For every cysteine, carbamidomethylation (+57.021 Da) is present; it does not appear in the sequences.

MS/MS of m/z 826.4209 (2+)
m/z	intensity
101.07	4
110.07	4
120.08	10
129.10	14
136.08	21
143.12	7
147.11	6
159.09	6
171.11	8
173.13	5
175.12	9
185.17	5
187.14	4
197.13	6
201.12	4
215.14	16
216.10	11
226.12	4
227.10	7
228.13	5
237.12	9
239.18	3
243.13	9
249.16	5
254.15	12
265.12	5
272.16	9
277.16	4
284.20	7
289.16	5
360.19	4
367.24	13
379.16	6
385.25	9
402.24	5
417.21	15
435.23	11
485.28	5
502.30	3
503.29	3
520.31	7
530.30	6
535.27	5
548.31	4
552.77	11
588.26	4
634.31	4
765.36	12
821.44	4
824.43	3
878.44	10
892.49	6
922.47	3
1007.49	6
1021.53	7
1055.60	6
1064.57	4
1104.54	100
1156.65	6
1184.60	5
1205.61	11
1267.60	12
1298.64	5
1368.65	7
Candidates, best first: {"LGITYPEITEMQTR": "99%"}
PTMs: none
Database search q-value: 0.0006
Precursor neutral mass: 1650.827 Da
Order taken from the database: L1-G2, T9-E10, M11-T13
Peak identities:
- 101.07: Imm-Q
- 136.08: Imm-Y
- 143.12: a2+
- 171.11: b2+
- 175.12: y1+
- 187.14: int. IT-CO
- 197.13: int. IT-H2O
- 215.14: int. IT
- 227.10: int. PE
- 237.12: int. TY-CO
- 243.13: int. EI
- 254.15: int. GIT-H2O
- 265.12: int. TY
- 272.16: int. GIT
- 284.20: b3+
- 367.24: b4-H2O+
- 385.25: b4+
- 435.23: int. GITY
- 520.31: a5+
- 530.30: b5-H2O+
- 535.27: y4+
- 548.31: b5+
- 552.77: y9++
- 634.31: y10++
- 765.36: y6+
- 878.44: y7+
- 1007.49: y8+
- 1104.54: y9+
- 1267.60: y10+
- 1368.65: y11+

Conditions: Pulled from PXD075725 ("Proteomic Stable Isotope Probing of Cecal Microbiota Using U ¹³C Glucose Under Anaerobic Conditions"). Digested with trypsin. Instrument: Orbitrap Fusion Lumos (fragmentation by HCD).